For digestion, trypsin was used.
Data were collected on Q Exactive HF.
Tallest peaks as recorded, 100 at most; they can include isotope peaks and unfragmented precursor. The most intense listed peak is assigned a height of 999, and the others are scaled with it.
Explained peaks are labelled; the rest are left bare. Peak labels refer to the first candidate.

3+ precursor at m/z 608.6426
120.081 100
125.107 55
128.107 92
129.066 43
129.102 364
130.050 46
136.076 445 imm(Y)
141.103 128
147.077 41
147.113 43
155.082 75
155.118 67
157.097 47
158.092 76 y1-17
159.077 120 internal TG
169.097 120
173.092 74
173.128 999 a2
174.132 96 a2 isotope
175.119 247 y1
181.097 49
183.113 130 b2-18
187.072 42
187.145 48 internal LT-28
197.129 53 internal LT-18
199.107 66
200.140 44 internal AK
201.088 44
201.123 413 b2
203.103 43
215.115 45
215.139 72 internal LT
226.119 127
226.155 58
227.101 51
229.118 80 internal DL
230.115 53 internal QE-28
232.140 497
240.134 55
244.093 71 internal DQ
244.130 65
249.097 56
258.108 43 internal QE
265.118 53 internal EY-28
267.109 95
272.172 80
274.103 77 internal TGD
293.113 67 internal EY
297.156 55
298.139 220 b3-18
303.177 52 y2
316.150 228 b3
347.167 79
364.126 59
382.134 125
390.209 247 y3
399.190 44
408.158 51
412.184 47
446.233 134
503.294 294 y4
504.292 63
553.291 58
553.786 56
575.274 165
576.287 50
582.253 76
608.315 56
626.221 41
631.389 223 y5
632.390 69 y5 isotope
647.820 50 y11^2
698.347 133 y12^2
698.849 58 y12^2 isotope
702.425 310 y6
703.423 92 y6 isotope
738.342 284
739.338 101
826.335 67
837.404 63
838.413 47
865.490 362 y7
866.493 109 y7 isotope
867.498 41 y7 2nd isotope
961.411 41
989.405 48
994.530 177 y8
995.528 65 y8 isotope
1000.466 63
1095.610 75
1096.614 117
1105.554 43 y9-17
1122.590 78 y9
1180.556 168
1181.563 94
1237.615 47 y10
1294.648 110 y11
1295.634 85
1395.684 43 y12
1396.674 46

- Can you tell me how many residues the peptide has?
  Length: 16 residues.

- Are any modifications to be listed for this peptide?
  The answer is no.

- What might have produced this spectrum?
  #1 LSDLTGDQEYAKLSQR (99%)

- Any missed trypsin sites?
  missed=1; after K12.